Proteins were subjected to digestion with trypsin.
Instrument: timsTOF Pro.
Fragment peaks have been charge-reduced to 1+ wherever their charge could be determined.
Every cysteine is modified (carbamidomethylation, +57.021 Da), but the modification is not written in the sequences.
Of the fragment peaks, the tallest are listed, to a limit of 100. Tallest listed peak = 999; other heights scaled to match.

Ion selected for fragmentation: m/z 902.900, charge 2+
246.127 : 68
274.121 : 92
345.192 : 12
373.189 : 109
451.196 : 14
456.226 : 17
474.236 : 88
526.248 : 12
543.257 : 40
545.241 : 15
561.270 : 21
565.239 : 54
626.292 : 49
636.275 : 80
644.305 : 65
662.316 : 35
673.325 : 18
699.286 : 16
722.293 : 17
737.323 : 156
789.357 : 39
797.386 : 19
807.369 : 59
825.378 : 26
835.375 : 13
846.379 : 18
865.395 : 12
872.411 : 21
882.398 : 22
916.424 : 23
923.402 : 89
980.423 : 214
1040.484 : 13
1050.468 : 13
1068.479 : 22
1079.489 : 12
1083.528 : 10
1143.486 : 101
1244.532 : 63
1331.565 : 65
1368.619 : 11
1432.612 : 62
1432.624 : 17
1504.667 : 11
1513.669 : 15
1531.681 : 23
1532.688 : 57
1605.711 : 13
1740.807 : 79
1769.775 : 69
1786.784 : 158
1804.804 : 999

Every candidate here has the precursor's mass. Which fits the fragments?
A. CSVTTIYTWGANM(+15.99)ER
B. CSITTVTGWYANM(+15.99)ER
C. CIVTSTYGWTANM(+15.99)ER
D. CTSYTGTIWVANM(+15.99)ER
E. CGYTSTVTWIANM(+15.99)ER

C
b and y ions matched in the spectrum: 7 for A, 5 for B, 19 for C, 3 for D and 4 for E.

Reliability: very strong
Fragment assignments:
ion	m/z
y3	451.20
y4	565.24
y5	636.28
y6	737.32
y7	923.40
y8	980.42
y9	1143.49
y10	1244.53
y11	1331.57
y12	1432.61
y13	1531.68
b2	274.12
b3	373.19
b4	474.24
b5	561.27
b6	662.32
b7	825.38
b8	882.40
b9	1068.48
y6-CH4SO	673.33
y8-CH4SO	916.42
y9-CH4SO	1079.49
y12-CH4SO	1368.62
y13-H2O	1513.67
b4-H2O	456.23
b5-H2O	543.26
b6-H2O	644.31
b7-H2O	807.37
b9-H2O	1050.47
a2	246.13
a3	345.19
a7	797.39
a9	1040.48
prec	1804.80